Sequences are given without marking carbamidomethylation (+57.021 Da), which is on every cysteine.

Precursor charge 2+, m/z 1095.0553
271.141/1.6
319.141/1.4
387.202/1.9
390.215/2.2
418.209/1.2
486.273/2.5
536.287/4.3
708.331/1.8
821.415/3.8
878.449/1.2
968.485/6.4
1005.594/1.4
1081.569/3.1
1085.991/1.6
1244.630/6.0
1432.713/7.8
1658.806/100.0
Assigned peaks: y14+ = 1658.81 | y12+ = 1432.71 | y8+ = 968.49 | y10+ = 1244.63 | y4+ = 536.29 | y7+ = 821.42 | y9+ = 1081.57 | a4+ = 390.22 | y6+ = 708.33 | b3+ = 271.14 | GNF internal = 319.14 | b4+ = 418.21
Putative IDs:
  VGNFLPETSYLFLGDFVDR (confidence 0.99)
Modified residues: none
Precursor error: +5.5 ppm
Share of listed intensity explained: 94%
Bond coverage: 10 of 18
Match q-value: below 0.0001
Protein: Serine/threonine-protein phosphatase (BN1205_033550, B9PSA4)
Position in protein: 99-117

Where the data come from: The study covers Homo sapiens and Toxoplasma gondii RH. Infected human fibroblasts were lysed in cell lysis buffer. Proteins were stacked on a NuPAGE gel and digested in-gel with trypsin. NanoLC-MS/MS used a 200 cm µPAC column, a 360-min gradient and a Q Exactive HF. Sample details: strain: RH AP2XII-1 mAID / AP2XI-2 mAID; material: infected human foreskin fibroblast cells; genotype: AP2XII-1 and AP2XI-2 conditional double knockdown (auxin-inducible degron); treatment: indole-3-acetic acid (AP2 depletion); time: 48 h; medium: DMEM with 10% fetal bovine serum. The protein sample was treated with trypsin for digestion. The peptides were measured on Q Exactive HF.